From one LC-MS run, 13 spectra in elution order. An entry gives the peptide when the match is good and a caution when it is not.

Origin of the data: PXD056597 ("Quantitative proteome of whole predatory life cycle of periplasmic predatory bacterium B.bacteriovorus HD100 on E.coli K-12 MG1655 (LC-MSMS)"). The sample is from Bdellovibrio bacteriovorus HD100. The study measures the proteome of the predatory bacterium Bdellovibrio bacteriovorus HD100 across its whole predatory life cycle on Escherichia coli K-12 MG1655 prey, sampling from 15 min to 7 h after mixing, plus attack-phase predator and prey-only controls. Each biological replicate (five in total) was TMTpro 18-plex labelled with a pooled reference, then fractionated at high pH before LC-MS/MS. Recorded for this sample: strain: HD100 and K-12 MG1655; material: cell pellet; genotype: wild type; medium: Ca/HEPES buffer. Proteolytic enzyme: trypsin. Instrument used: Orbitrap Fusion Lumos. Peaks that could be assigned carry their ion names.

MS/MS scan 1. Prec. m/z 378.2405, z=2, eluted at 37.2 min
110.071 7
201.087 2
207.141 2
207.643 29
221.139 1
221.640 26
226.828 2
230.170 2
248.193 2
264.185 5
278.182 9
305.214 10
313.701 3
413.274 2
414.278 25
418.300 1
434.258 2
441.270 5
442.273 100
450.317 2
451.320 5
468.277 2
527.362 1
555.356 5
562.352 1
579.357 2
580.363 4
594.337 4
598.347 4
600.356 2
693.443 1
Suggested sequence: unidentified
Neutral mass: 754.466 Da

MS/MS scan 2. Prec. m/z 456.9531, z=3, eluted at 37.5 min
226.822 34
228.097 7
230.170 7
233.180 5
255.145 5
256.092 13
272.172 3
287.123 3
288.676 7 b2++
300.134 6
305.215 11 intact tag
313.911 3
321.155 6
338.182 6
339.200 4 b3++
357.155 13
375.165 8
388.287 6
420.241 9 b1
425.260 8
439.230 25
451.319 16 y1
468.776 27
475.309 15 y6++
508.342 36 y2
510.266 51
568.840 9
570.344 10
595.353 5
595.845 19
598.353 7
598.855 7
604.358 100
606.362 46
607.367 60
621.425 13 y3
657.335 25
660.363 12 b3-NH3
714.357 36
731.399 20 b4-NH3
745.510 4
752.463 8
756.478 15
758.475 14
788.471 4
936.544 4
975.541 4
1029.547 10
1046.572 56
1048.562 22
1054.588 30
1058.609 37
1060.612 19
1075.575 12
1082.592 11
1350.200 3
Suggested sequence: (+304.21)-DRTAIGK(+304.21) (90%)
Taxon: Bdellovibrio bacteriovorus; Neutral mass: 1367.837 Da

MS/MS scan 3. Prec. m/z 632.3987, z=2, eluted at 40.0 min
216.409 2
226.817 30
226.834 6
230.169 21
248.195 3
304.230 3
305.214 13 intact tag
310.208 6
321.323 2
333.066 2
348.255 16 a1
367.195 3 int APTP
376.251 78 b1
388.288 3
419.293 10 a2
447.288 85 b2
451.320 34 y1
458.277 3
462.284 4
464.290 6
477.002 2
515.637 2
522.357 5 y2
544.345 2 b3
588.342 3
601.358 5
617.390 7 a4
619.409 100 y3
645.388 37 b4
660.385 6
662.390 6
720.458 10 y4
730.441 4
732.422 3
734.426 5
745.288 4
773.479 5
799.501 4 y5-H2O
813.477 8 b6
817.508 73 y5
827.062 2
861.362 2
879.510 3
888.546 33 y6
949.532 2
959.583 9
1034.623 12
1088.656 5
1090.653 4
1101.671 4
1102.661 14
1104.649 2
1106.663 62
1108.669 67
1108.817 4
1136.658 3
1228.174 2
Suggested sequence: (+304.21)-AAPTPAK(+304.21) (90%)
Neutral mass: 1262.783 Da

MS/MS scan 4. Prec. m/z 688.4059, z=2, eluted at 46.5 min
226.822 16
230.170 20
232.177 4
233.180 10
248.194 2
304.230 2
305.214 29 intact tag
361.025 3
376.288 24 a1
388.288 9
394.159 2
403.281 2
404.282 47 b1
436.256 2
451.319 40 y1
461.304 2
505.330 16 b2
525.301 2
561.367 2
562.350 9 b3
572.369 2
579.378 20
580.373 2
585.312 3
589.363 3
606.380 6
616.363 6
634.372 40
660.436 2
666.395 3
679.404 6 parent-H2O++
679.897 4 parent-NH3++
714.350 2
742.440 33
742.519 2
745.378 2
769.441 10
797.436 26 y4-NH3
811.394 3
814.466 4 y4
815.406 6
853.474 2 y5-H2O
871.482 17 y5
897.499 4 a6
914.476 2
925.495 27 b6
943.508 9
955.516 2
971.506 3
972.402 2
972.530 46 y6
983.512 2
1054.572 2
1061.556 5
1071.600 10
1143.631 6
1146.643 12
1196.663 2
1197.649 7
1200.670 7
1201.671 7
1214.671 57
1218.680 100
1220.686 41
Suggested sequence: (+304.21)-VTGFSEK(+304.21) (75%)
Neutral mass: 1374.797 Da

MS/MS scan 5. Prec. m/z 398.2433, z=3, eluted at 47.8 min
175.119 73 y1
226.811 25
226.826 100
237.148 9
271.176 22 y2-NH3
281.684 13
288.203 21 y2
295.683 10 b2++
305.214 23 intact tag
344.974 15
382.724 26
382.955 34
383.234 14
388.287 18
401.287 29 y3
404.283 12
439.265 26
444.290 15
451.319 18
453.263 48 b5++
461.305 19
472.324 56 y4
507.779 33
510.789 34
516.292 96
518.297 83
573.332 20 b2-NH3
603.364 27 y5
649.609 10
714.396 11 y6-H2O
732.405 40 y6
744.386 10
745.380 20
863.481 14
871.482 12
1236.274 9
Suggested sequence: (+304.21)-REMAILR (99%)
Taxon: Bdellovibrio bacteriovorus; Neutral mass: 1191.708 Da

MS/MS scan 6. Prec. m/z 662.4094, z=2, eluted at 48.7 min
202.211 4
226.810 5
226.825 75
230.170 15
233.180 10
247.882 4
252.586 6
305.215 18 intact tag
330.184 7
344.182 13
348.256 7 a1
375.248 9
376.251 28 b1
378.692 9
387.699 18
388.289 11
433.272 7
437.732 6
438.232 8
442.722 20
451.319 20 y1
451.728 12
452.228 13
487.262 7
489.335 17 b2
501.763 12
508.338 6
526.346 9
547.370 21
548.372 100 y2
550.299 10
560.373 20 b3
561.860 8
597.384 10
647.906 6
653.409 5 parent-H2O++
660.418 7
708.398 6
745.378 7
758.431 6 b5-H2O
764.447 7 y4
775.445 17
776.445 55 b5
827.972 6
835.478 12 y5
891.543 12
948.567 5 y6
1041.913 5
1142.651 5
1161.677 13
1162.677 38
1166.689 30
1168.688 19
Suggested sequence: (+304.21)-ALATDPK(+304.21) (65%)
Neutral mass: 1322.804 Da

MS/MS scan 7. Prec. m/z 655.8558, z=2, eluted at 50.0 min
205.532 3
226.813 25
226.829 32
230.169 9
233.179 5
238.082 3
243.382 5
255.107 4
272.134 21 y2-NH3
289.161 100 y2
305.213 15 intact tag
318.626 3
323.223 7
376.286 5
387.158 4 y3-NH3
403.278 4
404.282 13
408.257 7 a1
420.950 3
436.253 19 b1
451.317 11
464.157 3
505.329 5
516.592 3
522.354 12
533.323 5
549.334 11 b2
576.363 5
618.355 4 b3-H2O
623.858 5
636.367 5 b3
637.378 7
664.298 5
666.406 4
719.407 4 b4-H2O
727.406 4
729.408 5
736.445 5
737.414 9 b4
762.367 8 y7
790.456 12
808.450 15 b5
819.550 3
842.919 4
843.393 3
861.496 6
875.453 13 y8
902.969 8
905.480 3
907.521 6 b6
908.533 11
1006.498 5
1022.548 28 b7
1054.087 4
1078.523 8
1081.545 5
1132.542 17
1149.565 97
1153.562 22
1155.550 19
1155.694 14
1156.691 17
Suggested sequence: (+304.21)-MISTAVDNR (90%)
Taxon: Bdellovibrio bacteriovorus; Neutral mass: 1309.697 Da

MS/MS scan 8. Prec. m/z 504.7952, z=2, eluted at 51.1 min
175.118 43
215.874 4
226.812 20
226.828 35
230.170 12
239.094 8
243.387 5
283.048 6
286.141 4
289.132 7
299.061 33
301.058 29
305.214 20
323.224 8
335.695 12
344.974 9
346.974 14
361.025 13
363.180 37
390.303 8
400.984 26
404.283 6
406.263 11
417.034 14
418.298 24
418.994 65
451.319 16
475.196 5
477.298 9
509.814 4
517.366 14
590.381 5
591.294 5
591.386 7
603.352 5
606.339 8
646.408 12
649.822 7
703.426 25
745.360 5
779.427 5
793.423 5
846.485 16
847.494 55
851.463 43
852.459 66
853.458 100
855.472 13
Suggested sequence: no peptide assigned
Neutral mass: 1007.576 Da

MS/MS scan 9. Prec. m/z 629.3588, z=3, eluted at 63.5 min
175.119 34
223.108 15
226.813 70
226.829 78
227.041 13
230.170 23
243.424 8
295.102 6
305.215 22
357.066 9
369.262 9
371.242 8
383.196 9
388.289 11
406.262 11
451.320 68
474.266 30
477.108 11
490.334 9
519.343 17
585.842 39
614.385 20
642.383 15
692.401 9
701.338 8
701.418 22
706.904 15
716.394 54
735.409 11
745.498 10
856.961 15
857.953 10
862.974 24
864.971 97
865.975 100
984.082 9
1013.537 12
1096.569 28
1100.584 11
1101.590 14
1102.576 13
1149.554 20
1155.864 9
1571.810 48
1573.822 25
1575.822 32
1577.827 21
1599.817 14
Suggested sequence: unassigned
Neutral mass: 1885.055 Da

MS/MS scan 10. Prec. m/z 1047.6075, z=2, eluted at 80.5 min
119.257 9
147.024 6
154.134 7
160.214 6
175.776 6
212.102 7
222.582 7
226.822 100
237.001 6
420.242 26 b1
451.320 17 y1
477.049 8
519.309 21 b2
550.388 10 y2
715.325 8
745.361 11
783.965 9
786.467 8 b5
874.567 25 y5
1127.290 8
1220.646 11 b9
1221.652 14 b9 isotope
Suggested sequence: (+304.21)-DVPAVFTADPNIVK(+304.21) (90%)
Neutral mass: 2093.200 Da

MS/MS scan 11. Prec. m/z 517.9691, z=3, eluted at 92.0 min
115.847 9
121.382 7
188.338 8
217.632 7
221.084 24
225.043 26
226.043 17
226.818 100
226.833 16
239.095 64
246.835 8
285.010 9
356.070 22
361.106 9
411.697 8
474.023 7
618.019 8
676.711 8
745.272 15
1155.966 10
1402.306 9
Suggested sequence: unidentified
Neutral mass: 1550.885 Da

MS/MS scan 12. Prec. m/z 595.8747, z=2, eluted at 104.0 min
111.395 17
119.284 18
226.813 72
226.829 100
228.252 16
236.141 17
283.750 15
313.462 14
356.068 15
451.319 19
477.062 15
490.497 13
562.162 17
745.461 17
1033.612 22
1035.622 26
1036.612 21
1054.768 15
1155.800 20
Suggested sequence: unassigned
Neutral mass: 1189.735 Da

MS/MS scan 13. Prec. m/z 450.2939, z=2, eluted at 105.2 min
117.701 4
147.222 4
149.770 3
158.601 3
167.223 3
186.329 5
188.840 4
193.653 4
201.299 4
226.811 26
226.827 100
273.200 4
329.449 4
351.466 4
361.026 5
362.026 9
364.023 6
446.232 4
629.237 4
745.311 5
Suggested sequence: no peptide assigned
Neutral mass: 898.573 Da